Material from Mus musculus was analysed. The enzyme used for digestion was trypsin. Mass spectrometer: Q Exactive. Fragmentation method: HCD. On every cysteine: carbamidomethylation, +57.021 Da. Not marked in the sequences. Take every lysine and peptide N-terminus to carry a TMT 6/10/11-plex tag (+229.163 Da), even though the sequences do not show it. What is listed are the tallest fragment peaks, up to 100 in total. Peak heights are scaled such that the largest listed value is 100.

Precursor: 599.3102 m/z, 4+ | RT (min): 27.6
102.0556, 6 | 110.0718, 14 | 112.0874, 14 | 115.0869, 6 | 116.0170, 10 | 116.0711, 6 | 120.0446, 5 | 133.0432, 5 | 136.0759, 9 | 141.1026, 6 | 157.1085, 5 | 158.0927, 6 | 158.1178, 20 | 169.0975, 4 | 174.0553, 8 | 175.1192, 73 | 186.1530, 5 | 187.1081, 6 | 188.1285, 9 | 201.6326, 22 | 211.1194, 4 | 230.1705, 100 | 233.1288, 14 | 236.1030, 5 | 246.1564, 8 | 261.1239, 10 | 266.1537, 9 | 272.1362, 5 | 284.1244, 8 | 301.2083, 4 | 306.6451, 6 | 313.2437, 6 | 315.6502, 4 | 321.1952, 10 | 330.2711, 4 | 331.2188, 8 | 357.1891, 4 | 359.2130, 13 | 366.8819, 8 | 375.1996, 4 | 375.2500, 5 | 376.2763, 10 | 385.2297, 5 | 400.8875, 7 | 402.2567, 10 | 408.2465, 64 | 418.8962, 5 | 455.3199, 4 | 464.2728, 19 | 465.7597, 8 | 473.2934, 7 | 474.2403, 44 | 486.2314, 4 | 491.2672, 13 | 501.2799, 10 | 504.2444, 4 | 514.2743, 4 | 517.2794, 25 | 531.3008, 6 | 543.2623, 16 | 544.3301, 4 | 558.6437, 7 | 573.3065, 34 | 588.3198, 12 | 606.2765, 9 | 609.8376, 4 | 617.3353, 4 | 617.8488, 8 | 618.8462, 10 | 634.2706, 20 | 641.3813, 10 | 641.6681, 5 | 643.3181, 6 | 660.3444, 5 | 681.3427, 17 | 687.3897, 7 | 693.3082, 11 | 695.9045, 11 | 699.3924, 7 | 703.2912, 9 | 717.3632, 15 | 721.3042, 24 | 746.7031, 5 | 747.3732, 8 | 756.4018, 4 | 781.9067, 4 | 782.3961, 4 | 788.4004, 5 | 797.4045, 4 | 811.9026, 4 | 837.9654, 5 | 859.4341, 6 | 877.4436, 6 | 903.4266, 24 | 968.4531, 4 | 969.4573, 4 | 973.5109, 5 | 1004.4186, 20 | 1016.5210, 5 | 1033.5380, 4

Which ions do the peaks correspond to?
175.1192 = y1 | 331.2188 = y2 | 402.2567 = y3 | 201.6326 = y3^2+ | 531.3008 = y4 | 266.1537 = y4^2+ | 660.3444 = y5 | 1033.5380 = y8 | 517.2794 = y8^2+ | 695.9045 = y9^2+ | 464.2728 = y9^3+ | 558.6437 = y12^3+ | 359.2130 = b1 | 474.2403 = b2 | 634.2706 = b3 | 721.3042 = b4 | 1004.4186 = b7 | 681.3427 = b8^2+ | 157.1085 = y1-H2O | 158.0927 = y1-NH3 | 385.2297 = y3-NH3 | 514.2743 = y4-NH3 | 643.3181 = y5-NH3 | 756.4018 = y6-NH3 | 1016.5210 = y8-NH3 | 687.3897 = y9-NH3^2+ | 703.2912 = b4-H2O | 859.4341 = b11-NH3^2+ | 606.2765 = a3 | 693.3082 = a4 | 284.1244 = int(PAD) | 357.1891 = int(EAR) | 486.2314 = int(EEAR) | 544.3301 = int(ADK) | 641.3813 = int(PADK) | 102.0556 = E immonium | 112.0874 = R-NH3 immonium | 133.0432 = C(cam) immonium | 136.0759 = Y immonium | 230.1705 = intact tag

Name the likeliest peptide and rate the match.
EDCSPADKPYIEEARR (confidence 99%)